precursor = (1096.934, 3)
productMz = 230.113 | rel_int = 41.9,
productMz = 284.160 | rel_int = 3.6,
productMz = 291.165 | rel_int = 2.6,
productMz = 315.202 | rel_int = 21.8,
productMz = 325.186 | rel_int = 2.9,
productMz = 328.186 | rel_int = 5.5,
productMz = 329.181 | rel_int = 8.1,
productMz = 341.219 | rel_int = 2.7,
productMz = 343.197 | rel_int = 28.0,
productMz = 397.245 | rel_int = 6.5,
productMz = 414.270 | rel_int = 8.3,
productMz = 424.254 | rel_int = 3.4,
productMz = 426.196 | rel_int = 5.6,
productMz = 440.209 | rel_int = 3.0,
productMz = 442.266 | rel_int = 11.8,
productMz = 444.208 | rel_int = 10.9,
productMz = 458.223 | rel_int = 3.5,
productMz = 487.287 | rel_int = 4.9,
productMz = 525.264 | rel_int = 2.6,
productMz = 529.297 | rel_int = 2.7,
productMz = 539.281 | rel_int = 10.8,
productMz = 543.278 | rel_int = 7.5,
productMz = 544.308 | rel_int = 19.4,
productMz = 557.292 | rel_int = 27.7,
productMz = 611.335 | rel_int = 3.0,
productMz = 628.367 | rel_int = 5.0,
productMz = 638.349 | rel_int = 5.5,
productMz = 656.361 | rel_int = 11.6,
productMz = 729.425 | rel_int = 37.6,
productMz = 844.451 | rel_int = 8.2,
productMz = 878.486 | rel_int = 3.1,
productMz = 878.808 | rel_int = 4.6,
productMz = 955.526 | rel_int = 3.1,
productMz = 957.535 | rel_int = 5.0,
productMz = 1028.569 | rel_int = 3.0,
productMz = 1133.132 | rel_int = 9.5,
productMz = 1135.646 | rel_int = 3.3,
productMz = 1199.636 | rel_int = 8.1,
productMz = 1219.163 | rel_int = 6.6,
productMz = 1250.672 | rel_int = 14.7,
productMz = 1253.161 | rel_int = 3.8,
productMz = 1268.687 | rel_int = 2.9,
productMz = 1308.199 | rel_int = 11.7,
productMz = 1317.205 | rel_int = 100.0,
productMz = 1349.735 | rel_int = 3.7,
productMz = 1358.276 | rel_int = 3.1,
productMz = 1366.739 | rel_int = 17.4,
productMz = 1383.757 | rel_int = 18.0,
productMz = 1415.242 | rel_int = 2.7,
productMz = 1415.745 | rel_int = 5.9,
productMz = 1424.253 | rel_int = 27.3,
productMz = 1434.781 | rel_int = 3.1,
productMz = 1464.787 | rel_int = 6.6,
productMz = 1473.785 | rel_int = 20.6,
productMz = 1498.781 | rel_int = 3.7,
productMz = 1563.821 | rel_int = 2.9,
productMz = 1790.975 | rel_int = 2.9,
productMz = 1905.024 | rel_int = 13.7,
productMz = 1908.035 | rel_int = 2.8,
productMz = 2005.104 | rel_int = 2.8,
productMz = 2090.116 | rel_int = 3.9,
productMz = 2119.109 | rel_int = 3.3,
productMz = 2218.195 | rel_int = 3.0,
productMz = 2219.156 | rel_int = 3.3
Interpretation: TGAIVDVPVGDELLGRVVDALGNAIDGKGPVGSK (firm, 99%)
Calculated mass: 3287.7725 Da; Matched intensity: 80%; Bonds covered: 19 of 33; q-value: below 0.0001; Neutral mass: 3287.780 Da
Annotated peaks: b3 (230.113); y3 (291.165); a4 (315.202); b4-H2O (325.186); IVD internal (328.186); GAIV internal (341.219); b4 (343.197); a5 (414.270); b5-H2O (424.254); b5 (442.266); y5 (487.287); a6 (529.297); b6-H2O (539.281); y6 (544.308); b6 (557.292); a7 (628.367); b7-H2O (638.349); b7 (656.361); y8 (729.425); y9 (844.451); y20++ (955.526); y10 (957.535); y11 (1028.569); y23++ (1133.132); y13 (1199.636); y25++ (1219.163); y26++ (1268.687); y27-H2O++ (1308.199); y27++ (1317.205); y28++ (1366.739); y15 (1383.757); y29-NH3++ (1415.745); y29++ (1424.253); y30-H2O++ (1464.787); y30++ (1473.785); y16 (1498.781); y21-H2O (2005.104)

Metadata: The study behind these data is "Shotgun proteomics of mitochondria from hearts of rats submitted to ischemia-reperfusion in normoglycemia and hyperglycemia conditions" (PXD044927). Source species: Rattus norvegicus. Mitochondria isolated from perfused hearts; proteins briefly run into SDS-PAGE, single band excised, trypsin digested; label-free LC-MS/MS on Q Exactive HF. Proteins were digested with trypsin. Tandem mass spectra were obtained on Q Exactive HF.